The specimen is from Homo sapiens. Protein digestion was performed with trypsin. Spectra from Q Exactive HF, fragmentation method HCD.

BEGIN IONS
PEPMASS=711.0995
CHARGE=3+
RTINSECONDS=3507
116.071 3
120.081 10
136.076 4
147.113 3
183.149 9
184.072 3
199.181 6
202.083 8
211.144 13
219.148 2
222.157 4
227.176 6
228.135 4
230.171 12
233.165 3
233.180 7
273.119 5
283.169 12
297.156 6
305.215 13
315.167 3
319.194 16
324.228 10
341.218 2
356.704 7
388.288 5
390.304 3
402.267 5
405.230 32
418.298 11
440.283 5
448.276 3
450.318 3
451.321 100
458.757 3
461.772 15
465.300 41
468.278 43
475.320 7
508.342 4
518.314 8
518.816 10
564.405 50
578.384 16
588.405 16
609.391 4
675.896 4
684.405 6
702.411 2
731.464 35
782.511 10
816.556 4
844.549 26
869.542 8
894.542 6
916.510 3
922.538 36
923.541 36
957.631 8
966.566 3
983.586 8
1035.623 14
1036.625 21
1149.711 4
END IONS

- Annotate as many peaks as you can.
  451.321 = y1; 564.405 = y2; 782.511 = y4; 869.542 = y5; 983.586 = y6; 468.278 = b1; 922.538 = b5; 1035.623 = b6; 966.566 = y6-17; 440.283 = a1; 684.405 = a3; 894.542 = a5; 273.119 = internal-NSA; 297.156 = internal-INS-18; 315.167 = internal-INS; 324.228 = internal-PIL; 341.218 = internal-LIN; 120.081 = imm(F); 136.076 = imm(Y); 305.215 = tag ion; 923.541 = b5+i

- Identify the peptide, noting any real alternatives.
  1. (+304.21)-YPFPILINSAFLK(+304.21) (very high, 99%)

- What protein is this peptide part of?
  Integrator complex subunit 7 (INTS7, Q9NVH2), residues 55 to 67.

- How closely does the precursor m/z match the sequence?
  Error +1.3 ppm vs. calculated m/z 711.0986.